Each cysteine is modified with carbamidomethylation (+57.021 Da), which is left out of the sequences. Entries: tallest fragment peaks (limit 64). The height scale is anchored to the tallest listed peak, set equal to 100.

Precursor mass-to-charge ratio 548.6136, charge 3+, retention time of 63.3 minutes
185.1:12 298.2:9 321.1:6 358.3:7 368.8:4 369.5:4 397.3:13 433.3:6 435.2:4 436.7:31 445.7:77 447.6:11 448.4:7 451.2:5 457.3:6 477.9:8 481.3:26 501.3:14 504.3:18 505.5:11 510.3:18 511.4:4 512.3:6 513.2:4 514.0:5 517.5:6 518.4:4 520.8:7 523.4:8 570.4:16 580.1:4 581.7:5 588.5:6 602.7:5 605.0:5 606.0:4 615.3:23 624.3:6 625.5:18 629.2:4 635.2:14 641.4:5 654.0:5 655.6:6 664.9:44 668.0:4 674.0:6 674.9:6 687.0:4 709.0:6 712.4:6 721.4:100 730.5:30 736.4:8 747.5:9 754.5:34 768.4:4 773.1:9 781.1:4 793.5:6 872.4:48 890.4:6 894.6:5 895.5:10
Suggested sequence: AILVDLEPGTMDS[+27.9949]VR
How sure: 80%
Could also be: none of these 20%
Explained peaks:
185.1 12 b2
298.2 9 b3
321.1 6 unassigned
358.3 7 unassigned
368.8 4 unassigned
369.5 4 unassigned
397.3 13 b4 or y7^2
433.3 6 unassigned
435.2 4 unassigned
436.7 31 y8-H2O^2
445.7 77 y8^2
447.6 11 unassigned
448.4 7 unassigned
451.2 5 unassigned
457.3 6 unassigned
477.9 8 unassigned
481.3 26 unassigned
501.3 14 y9-H2O^2
504.3 18 y4
505.5 11 unassigned
510.3 18 y9^2
511.4 4 unassigned
512.3 6 b5
513.2 4 unassigned
514.0 5 unassigned
517.5 6 unassigned
518.4 4 unassigned
520.8 7 unassigned
523.4 8 unassigned
570.4 16 unassigned
580.1 4 unassigned
581.7 5 unassigned
588.5 6 unassigned
602.7 5 unassigned
605.0 5 unassigned
606.0 4 unassigned
615.3 23 y11-H2O^2
624.3 6 y11^2
625.5 18 b6
629.2 4 unassigned
635.2 14 y5
641.4 5 unassigned
654.0 5 unassigned
655.6 6 unassigned
664.9 44 y12-H2O^2
668.0 4 unassigned
674.0 6 y12^2
674.9 6 unassigned
687.0 4 unassigned
709.0 6 unassigned
712.4 6 unassigned
721.4 100 y13-H2O^2
730.5 30 y13^2
736.4 8 y6 or b7-H2O
747.5 9 unassigned
754.5 34 b7
768.4 4 unassigned
773.1 9 unassigned
781.1 4 unassigned
793.5 6 y7
872.4 48 unassigned
890.4 6 y8
894.6 5 unassigned
895.5 10 unassigned

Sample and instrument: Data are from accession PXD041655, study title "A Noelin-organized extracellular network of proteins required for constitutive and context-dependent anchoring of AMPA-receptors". Organisms in this study: Mus musculus and Rattus norvegicus. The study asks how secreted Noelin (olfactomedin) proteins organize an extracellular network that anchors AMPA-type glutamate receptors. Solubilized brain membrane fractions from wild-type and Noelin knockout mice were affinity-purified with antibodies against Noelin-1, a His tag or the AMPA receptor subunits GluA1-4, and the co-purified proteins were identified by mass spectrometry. Sample conditions: method: Orbitrap Elite, nanoLC-MS/MS, CID top-10, positive; genotype: wild type; treatment: affinity purification with anti-GluA1-4 antibody mix. Proteolytic enzyme: trypsin. The method of fragmentation was CID. Fragments were measured at unit resolution, so match them within 0.5 m/z.